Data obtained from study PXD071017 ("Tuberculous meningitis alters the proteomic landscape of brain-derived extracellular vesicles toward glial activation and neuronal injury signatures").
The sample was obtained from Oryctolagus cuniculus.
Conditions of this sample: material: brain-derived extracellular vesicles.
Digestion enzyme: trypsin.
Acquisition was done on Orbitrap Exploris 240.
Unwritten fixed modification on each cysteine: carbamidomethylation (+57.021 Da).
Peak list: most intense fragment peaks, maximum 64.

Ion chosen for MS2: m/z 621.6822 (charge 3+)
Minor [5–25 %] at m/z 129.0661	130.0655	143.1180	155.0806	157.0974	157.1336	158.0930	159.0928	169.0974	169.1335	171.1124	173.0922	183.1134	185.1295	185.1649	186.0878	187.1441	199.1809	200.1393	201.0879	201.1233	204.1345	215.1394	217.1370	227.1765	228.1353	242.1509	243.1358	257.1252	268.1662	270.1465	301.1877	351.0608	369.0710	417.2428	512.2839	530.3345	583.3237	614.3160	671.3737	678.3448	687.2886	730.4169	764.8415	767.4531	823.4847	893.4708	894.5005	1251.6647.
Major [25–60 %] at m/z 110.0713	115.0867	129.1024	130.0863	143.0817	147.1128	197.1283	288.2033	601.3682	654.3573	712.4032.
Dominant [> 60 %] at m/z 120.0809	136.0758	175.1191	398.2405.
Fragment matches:
y(1): 147.11
y(2): 204.13
y(3): 301.19
y(4): 398.24
y(5): 512.28
y(6): 583.32
y(7): 654.36
b(2): 215.14
b(6): 614.32
y(1)-H2O: 129.10
y(1)-NH3: 130.09
b(2)-H2O: 197.13
b(3)-H2O: 268.17
a(2): 187.14
internal-IAG: 242.15
internal-AGQ: 257.13
Proposed peptides:
- ITAVNDIAGQLLAANPPGK	99%
Calculated mass: 1862.0262 Da; Precursor error: -0.7 ppm; Cleavages seen: 9 of 18; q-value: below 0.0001; Order not fixed by the main ion series: I1-T2, A3-D6, I7-L12